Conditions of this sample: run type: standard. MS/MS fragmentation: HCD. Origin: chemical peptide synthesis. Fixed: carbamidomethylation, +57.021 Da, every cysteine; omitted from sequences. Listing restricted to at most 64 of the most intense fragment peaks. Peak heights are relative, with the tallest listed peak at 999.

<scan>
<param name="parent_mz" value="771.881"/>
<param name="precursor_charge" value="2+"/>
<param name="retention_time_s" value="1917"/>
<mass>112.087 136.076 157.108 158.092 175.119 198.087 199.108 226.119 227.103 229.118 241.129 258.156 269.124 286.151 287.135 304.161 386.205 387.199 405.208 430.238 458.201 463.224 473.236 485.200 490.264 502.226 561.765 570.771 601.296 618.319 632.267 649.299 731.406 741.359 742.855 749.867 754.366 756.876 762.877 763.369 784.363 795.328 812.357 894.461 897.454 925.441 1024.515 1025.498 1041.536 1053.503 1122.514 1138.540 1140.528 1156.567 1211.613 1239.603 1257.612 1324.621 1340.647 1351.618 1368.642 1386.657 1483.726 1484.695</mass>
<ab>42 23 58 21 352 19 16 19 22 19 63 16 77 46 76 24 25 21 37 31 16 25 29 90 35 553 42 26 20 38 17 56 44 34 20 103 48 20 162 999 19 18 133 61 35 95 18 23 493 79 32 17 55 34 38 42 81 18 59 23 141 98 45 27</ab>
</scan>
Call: RETDFYLQSVER (99%)
PTMs: none; Molecular formula: C67H103N19O23; Matched intensity: 88%; Precursor neutral mass: 1541.747 Da; Stretches of unproven order: none
Peak annotations:
y1 175.119
y2 304.161
y4 490.264
y5 618.319
y6 731.406
y7 894.461
y8 1041.536
y9 1156.567
y10 1257.612
y11 1386.657
b2 286.151
b3 387.199
b4 502.226
b5 649.299
b6 812.357
b7 925.441
b7^2 463.224
b8 1053.503
b9 1140.528
b9^2 570.771
b10 1239.603
b11 1368.642
y1-H2O 157.108
y1-NH3 158.092
y2-NH3 287.135
y3-NH3 386.205
y4-NH3 473.236
y5-NH3 601.296
y8-NH3 1024.515
b2-NH3 269.124
b4-NH3 485.200
b5-NH3 632.267
b6-NH3 795.328
b9-H2O 1122.514
b9-H2O^2 561.765
b11-NH3 1351.618
a2 258.156
a6 784.363
a10 1211.613
a11 1340.647
p-H2O^2 762.877
p-NH3^2 763.369
internal VE 229.118
imm R-NH3 112.087
imm Y 136.076